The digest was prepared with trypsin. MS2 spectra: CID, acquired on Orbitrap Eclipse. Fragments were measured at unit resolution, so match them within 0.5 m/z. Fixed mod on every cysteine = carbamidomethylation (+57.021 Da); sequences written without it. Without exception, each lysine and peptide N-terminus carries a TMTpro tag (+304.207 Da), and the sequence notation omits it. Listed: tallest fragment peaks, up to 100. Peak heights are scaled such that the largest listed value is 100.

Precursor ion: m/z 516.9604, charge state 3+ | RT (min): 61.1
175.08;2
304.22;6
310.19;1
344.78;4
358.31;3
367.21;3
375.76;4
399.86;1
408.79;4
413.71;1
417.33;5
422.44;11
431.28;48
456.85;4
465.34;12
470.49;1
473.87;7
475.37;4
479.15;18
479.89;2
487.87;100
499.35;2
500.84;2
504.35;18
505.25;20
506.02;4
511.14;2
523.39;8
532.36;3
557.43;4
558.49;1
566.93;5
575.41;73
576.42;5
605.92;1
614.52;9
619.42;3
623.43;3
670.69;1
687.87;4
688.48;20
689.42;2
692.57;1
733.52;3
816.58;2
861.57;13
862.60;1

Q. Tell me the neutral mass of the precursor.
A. 1547.859 Da, i.e. (m/z − 1.00728) × 3.

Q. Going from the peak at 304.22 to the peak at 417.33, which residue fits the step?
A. That is a gap of 113.11, so it matches leucine or isoleucine (L/I) (residue mass 113.08).

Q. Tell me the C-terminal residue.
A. R = arginine.

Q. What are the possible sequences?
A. GLGSNQIASLER
Reliability: very high, 99%
Could also be: none

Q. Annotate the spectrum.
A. b7²⁺ 487.87 | y5 575.41 | b6²⁺ 431.28 | y6 688.48 | b7-H2O²⁺ 479.15 | y4 504.35 | b6 861.57 | b6-H2O²⁺ 422.44 | b10-H2O²⁺ 614.52 | b8²⁺ 523.39 | y2 304.22 | y5 isotope 576.42 | b9²⁺ 566.93 | y3 417.33 | b11²⁺ 687.87 | y6²⁺ 344.78 | y5-H2O 557.43 | b2 475.37 | y8-H2O²⁺ 456.85 | y7²⁺ 408.79 | b4 619.42 | b3 532.36 | b5 733.52 | b10²⁺ 623.43 | y7 816.58 | y6 isotope 689.42 | b6 isotope 862.60 | y5-H2O isotope 558.49

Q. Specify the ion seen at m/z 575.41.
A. The identity of the m/z 575.41 peak is y5: the last 5 residues (ASLER), charge 1+.

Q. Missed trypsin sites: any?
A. No missed sites.